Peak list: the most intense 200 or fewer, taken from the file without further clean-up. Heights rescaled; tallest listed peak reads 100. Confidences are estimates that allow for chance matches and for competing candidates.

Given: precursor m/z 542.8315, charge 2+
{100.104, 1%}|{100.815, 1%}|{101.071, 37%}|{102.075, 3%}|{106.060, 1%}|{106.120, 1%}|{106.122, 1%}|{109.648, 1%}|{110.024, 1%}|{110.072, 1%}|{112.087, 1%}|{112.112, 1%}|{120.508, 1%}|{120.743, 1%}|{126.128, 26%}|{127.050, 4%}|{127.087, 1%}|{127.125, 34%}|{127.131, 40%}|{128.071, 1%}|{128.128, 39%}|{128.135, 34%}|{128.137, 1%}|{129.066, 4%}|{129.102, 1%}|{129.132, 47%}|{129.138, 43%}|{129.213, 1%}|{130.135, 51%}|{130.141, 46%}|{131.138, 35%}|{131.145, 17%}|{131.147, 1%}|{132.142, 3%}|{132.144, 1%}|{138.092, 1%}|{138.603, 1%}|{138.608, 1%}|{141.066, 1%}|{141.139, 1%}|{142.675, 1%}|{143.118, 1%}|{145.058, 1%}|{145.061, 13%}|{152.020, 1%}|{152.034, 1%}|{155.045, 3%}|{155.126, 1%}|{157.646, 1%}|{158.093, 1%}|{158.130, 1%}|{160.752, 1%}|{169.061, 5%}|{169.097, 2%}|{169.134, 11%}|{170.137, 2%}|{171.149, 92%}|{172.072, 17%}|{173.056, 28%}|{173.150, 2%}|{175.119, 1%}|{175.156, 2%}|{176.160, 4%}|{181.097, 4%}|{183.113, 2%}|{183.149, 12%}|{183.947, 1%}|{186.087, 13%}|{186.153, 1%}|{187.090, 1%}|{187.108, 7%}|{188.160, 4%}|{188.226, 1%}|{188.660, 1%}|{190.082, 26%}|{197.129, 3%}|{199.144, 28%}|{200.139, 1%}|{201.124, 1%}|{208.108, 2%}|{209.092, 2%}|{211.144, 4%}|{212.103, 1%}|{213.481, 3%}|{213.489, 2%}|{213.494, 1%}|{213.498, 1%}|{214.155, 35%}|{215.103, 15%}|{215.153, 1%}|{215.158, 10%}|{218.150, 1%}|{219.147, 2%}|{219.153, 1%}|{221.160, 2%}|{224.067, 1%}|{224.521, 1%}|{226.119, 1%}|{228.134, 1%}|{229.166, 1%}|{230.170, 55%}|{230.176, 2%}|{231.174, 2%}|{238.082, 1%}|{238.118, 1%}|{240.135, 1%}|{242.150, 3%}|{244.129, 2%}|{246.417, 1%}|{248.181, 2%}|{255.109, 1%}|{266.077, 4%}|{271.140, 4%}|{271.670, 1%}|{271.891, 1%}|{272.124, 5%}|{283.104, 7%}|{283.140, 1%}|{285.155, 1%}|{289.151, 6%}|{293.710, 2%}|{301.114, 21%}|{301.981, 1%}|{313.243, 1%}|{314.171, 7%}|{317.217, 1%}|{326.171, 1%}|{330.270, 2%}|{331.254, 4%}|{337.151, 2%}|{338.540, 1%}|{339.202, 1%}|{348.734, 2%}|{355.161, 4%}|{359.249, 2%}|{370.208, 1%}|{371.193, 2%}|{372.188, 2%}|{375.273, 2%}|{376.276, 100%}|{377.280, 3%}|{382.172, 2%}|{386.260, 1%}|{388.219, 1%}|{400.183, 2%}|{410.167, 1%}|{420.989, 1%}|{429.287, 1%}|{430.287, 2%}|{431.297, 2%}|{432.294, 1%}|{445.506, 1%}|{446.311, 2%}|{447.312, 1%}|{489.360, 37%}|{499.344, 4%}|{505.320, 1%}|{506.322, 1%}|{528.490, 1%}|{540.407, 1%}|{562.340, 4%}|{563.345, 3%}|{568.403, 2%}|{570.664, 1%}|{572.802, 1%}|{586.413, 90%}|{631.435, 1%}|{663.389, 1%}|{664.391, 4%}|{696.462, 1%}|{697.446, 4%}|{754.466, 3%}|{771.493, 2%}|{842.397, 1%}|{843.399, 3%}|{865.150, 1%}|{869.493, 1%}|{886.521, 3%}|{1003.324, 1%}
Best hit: VVDGQPLK(+229.16), probability 0.99
Elemental formula: C46[13C]4H86N11[15N]O14
Error: -0.6 ppm
Share of listed intensity explained: 77%
Backbone bonds with an ion: 6 of 7
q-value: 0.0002
Species: Drosophila melanogaster
Neutral mass: 1083.648 Da
Order not shown by the fragments: none
Peak annotations: immonium Q 101.071, immonium Q isotope 102.075, reporter 126.128, reporter 127.125, reporter 127.131, reporter 128.128, reporter 128.135, reporter 128.137, reporter 129.132, reporter 129.138, reporter 130.135, reporter 130.141, reporter 131.138, reporter 131.145, reporter 131.147, reporter isotope 132.142, int DG-CO 145.061, int GQ-CO 158.093, a2 171.149, int DG 173.056, int PL-CO 183.149, int GQ 186.087, int GQ isotope 187.090, int VD-CO 187.108, b2 199.144, int PL 211.144, int VD 215.103, int QP 226.119, intact tag 230.170, intact tag isotope 231.174, int VDG 272.124, int GQP 283.140, int DGQ 301.114, b3 314.171, int QPL 339.202, y1-NH3 359.249, b4 371.193, y1 376.276, y1 isotope 377.280, int VDGQ 400.183, y2 489.360, y3-H2O 568.403, y3 586.413, y4-H2O 696.462, y4-NH3 697.446, y5-NH3 754.466, y5 771.493, y6-NH3 869.493, y6 886.521

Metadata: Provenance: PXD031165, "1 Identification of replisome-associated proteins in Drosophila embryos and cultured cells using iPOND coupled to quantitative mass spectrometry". The sample is from Drosophila melanogaster. Cleavage enzyme: trypsin. Acquired with HCD fragmentation.